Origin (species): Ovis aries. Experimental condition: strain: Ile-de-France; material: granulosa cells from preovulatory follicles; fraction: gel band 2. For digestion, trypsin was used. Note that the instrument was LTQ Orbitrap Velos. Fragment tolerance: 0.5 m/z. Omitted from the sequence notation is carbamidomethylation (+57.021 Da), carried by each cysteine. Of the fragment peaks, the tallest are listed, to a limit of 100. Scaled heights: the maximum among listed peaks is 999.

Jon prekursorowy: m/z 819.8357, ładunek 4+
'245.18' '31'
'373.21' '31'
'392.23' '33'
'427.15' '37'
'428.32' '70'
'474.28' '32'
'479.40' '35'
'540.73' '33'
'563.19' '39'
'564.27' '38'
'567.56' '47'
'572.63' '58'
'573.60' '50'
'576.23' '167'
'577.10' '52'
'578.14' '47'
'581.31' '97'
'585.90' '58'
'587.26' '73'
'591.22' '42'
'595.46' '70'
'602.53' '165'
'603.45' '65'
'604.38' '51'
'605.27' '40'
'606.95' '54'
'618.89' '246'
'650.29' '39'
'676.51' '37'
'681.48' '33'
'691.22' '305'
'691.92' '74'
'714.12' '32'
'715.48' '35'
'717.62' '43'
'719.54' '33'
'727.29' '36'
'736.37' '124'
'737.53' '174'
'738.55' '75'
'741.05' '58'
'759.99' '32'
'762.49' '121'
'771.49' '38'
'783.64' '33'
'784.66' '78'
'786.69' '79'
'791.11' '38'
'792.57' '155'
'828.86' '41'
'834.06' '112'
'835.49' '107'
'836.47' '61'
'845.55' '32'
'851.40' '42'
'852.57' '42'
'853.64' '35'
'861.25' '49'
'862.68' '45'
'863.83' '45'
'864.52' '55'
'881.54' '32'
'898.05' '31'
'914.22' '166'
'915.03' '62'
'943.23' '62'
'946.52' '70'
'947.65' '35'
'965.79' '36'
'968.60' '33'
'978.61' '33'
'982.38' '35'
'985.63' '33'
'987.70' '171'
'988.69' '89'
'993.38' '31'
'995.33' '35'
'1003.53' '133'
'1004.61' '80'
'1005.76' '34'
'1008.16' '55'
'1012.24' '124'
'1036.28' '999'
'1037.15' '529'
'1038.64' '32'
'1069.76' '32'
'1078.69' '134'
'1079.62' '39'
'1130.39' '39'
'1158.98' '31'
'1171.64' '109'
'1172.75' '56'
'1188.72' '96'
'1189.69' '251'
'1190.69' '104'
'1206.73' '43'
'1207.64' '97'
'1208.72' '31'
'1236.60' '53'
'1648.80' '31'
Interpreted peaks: 392.23 y3; 576.23 y5; 736.37 y6; 864.52 y7; 993.38 y8; 1236.60 y10; 618.89 y10²⁺; 834.06 y14²⁺; 914.22 y15²⁺; 987.70 y16²⁺; 1036.28 y17²⁺; 691.22 y17³⁺; 427.15 b4-H2O; 587.26 b5-H2O; 1003.53 b9-NH3; 577.10 y5+i; 1004.61 b9-NH3+i
Best match: QQSTCKETGWPFCADEDWGEKCPSGCR (confidence 0.99)
Modified residues: only the fixed ones
Intensity explained: 35%
Neutral mass: 3275.314 Da
Residues the ladder does not order: Q1-W10, A14-D17, W18-G19, P23-S24, G25-R27